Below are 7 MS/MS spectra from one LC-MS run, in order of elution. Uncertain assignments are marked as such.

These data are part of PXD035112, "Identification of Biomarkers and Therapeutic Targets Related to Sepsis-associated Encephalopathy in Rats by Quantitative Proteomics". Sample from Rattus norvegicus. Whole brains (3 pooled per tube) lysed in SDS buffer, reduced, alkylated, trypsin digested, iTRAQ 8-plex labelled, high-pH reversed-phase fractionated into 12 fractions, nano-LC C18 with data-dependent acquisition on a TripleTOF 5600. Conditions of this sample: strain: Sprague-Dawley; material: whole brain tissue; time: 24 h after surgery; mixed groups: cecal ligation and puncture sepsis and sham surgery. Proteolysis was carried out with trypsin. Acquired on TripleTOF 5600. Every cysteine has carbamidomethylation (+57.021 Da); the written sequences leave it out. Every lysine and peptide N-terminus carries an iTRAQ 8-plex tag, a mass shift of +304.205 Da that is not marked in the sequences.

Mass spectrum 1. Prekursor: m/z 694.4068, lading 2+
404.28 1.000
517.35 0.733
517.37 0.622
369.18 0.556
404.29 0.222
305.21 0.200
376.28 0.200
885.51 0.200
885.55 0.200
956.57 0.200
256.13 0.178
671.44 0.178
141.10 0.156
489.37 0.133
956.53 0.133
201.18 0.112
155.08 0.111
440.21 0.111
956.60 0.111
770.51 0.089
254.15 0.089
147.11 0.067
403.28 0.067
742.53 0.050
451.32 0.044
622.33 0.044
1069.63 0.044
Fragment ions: 404.28: b1 +V | 517.37: b2 +L | 671.44: b4 +PG | 770.51: b5 +V | 956.57: b7 +DA | 376.28: a1 | 489.37: a2 | 155.08: int PG | 254.15: int PGV | 369.18: int PGVD | 440.21: int PGVDA
Plausible peptides:
1. VLPGVDALSNV	75%

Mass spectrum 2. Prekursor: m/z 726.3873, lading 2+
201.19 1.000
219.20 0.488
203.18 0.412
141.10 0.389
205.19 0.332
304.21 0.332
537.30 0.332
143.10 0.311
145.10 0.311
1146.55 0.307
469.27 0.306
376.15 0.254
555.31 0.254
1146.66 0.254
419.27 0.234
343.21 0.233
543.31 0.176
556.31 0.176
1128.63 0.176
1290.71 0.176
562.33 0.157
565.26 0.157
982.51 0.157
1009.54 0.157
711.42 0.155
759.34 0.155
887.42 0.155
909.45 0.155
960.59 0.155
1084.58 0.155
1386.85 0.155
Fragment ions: nothing assigned
Plausible peptides: unassigned

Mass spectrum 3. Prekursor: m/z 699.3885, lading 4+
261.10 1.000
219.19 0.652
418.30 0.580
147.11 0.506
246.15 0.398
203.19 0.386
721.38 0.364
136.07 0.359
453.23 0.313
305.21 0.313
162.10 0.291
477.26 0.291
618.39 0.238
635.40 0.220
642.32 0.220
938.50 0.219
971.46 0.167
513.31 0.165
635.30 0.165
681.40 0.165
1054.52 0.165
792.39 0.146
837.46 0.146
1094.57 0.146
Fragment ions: nothing assigned
Plausible peptides: not identified

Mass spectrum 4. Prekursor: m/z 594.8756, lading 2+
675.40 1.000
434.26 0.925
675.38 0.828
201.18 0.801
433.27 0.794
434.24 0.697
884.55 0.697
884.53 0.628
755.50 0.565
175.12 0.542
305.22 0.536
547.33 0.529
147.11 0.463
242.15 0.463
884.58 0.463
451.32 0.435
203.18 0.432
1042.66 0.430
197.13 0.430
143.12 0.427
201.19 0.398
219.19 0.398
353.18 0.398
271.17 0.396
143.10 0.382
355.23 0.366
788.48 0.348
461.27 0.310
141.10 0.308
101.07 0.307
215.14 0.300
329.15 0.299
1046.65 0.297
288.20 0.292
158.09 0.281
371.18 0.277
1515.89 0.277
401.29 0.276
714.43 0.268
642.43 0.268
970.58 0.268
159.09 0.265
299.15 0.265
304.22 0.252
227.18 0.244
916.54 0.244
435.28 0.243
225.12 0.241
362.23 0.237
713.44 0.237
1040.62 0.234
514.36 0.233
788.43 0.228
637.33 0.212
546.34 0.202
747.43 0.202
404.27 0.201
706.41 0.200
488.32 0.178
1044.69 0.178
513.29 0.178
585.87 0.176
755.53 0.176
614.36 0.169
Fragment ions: 175.12: y1 +R | 288.20: y2 +L | 401.29: y3 +L | 514.36: y4 +I | 642.43: y5 +Q | 755.50: y6 +I | 434.26: b1 +E | 547.33: b2 +I | 675.40: b3 +Q | 788.48: b4 +I | 158.09: y1-NH3 | 271.17: y2-NH3 | 884.53: b5-NH3 | 585.87: p-H2O++ | 355.23: int IQI | 101.07: imm. Q
Plausible peptides:
1. EIQILLR	90%
Calculated monoisotopic mass: 1187.7545 Da
Precursor mass error: -15.0 ppm
Backbone bonds with an ion: 6 of 6
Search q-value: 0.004
From protein: Mitogen-activated protein kinase 3 (Mapk3, P21708)
Location: 89-95

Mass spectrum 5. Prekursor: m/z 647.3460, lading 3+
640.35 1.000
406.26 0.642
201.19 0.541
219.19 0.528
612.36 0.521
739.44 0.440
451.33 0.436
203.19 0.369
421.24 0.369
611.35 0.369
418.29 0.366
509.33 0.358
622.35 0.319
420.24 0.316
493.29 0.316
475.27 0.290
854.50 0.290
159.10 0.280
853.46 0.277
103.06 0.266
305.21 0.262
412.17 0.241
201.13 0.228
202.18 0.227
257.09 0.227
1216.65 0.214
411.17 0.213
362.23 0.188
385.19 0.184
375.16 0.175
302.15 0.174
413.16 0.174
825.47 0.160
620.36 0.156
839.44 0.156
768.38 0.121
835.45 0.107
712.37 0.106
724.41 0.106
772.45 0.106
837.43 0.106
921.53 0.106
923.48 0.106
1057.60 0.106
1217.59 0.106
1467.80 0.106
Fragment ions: 611.35: y2 +CK | 420.24: y4++ +DI | 406.26: b1 +T | 493.29: b2 +S | 739.44: b4 +FV | 853.46: b5 +N | 923.48: y5-NH3 | 622.35: b3-H2O | 835.45: b5-H2O | 612.36: a3 | 305.21: cleaved tag
Plausible peptides:
1. TSFVNFTDICK	65%

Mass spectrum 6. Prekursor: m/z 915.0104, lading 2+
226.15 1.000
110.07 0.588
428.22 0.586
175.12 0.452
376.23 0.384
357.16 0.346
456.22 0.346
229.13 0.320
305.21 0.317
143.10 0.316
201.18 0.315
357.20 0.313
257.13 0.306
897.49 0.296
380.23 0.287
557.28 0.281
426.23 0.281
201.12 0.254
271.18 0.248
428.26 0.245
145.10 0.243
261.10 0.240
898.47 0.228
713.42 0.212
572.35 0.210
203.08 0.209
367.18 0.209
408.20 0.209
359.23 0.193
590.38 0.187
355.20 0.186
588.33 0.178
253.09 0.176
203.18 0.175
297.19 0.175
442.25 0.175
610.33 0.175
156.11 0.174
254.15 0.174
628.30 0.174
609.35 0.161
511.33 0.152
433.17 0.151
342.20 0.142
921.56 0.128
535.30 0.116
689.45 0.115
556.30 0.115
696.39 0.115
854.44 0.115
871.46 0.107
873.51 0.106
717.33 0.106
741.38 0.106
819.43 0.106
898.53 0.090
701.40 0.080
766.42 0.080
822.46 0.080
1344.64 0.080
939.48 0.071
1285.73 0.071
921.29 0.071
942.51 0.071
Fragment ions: nothing assigned
Plausible peptides: no confident match

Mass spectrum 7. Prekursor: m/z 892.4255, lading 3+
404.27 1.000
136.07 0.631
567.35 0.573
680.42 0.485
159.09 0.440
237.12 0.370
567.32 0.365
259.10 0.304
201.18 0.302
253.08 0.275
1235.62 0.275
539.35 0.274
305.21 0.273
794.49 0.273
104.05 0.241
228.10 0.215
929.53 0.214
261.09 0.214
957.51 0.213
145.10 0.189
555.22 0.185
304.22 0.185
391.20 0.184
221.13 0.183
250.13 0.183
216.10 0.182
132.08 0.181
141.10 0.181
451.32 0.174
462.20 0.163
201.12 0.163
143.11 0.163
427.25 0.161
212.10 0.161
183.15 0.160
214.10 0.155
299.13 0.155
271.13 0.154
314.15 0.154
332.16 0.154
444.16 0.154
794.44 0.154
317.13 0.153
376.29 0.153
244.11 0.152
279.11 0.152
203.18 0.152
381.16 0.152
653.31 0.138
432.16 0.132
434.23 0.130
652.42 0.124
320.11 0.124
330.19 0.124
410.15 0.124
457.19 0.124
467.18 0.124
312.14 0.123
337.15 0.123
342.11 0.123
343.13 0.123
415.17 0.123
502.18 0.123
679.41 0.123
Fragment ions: nothing assigned
Plausible peptides: not identified